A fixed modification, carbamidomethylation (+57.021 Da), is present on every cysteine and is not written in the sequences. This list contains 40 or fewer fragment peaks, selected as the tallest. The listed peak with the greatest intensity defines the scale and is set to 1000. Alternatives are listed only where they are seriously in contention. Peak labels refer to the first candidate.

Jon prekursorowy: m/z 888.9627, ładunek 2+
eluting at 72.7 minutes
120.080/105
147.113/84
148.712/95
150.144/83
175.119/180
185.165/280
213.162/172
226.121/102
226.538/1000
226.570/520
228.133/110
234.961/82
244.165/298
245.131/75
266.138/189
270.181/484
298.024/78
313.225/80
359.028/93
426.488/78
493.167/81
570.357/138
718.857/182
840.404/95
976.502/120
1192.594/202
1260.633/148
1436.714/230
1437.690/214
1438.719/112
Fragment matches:
y1 +K	147.113
y2 +P	244.165
y6	570.357
y9 +ENY	976.502
y11 +SE	1192.594
y13 +PF	1436.714
y13(2+)	718.857
b2 +IV	213.162
b3 +G	270.181
a2	185.165
internal GAP	226.121
internal VGA	228.133
imm(F)	120.080
Top candidate: IVGAPFSEENYGVGLPK
Chance of being right: 0.99
Also possible: none found
Modified residues: none; Error: +0.8 ppm; Cleavages seen: 8 of 16; Neutral mass: 1775.911 Da

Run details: Recorded for this sample: material: tomb wall material. The proteins underwent trypsin digestion. Acquired on Orbitrap Exploris 480 with HCD.